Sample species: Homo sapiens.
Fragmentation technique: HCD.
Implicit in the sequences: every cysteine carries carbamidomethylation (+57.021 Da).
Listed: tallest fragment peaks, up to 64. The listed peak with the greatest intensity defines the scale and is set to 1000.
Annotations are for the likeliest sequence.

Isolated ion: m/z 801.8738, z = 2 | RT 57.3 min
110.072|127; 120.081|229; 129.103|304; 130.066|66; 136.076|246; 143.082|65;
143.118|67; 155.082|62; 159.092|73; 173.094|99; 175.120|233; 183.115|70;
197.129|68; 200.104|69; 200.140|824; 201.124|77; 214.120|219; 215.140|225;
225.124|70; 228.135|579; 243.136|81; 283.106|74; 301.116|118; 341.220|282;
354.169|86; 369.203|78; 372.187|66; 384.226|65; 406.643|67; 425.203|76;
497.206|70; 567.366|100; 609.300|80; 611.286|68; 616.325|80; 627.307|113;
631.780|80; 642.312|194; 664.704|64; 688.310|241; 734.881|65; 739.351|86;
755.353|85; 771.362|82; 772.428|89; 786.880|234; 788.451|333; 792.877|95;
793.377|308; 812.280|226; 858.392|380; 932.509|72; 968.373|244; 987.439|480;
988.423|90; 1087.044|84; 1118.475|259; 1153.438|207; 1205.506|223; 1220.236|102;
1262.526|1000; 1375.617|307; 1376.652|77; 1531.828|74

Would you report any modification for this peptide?
Modifications to report: none.

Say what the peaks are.
y1 +R 175.120
y3 +GH 369.203
y5 +SW 642.312
y6 +E 771.362
y7 +S 858.392
y8 +E 987.439
y9 +M 1118.475
y10 +S 1205.506
y11 +G 1262.526
y12 +L 1375.617
y12²⁺ 688.310
b2 +NL 228.135
b3 +L 341.220
a2 200.140
prec-H2O²⁺ 792.877
imm. H 110.072
imm. W 159.092

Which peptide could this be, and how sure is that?
NLLGSMESESWGHR
Confidence in the match: 0.99

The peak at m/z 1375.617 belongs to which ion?
Ion y12 is the peak at m/z 1375.617: the last 12 residues (LGSMESESWGHR), charge 1+.